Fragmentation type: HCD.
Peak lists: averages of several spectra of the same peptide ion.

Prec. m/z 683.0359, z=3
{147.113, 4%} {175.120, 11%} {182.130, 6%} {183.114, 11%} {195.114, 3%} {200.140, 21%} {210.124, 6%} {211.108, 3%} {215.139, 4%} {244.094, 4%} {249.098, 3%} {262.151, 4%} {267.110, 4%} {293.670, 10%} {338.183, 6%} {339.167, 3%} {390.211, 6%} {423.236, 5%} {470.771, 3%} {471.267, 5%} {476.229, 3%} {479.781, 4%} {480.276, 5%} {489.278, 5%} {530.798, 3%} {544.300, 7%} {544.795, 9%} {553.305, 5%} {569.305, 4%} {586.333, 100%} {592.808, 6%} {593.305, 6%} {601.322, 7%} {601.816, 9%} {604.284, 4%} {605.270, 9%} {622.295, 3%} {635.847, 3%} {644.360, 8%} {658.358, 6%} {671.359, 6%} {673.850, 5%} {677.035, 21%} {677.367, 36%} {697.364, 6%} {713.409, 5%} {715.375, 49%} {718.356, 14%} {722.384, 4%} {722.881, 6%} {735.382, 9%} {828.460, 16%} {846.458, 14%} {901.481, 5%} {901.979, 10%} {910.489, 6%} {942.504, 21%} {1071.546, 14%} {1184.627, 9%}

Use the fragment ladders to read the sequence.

The precursor ion (m/z 683.0359, charge 3+) has a neutral mass of 2046.086 Da.

For the y series, read from the C-terminus and start from water plus a proton (19.018):
y1 175.120: +156.102 = R
y2 262.151: +87.031 = S
y3 390.211: +128.060 = Q
y4 489.278: +99.067 = V
y5 586.333: +97.055 = P
y6 715.375: +129.042 = E
y7 828.460: +113.085 = L/I
y8 942.504: +114.044 = N
y9 1071.546: +129.042 = E
y10 1184.627: +113.081 = L/I
Intact peptide (MH+) less the final y ion: 862.47 = a gap that this step does not resolve

b ions, from the N-terminus, starting at a proton (1.007):
b? 622.295: +621.288 = a gap that this step does not resolve
b? 735.382: +113.087 = L/I

b 735.382 plus y 1184.627 differs from the neutral mass plus two protons by 128.09 = K

What the steps support is <621.288>LKLENLEPVQSR; they leave the rest open. L stands for leucine or isoleucine, which have the same mass.

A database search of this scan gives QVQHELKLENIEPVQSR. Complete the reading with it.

- QVQHE: calculated 621.287, observed 621.288
The whole peptide comes to 2046.086 Da, against 2046.086 measured.

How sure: 99%
Annotation:
- y5, 586.333
- y6, 715.375
- prec-NH3+++, 677.367
- a2, 200.140
- prec-H2O+++, 677.035
- y8, 942.504
- y7, 828.460
- b6-NH3, 718.356
- y14++, 846.458
- y9, 1071.546
- y1, 175.120
- y5++, 293.670
- y15-NH3++, 901.979
- b9-NH3++, 544.795
- b6, 735.382
- b10-NH3++, 601.816
- y10, 1184.627
- b5-NH3, 605.270
- b9-H2O++, 544.300
- b10-H2O++, 601.322
- y6-H2O, 697.364
- b11-NH3++, 658.358
- b12-NH3++, 722.881
- y3, 390.211
- b3-H2O, 338.183
- b2-H2O, 210.124
- y15++, 910.489
- b9++, 553.305
- b8-H2O++ M+1, 480.276
- y15-H2O++, 901.481
- y4, 489.278
- y4-H2O, 471.267
- y12++, 713.409
- b7-H2O++, 423.236
- b8-H2O++, 479.781
- b5-H2O, 604.284
- int. HE, 267.110
- y5-NH3, 569.305
- y2, 262.151
- b12-H2O++, 722.384
- int. EN, 244.094
- b5, 622.295
- b4-NH3, 476.229
- b2-NH3, 211.108
- b3-NH3, 339.167
- int. HE-H2O, 249.098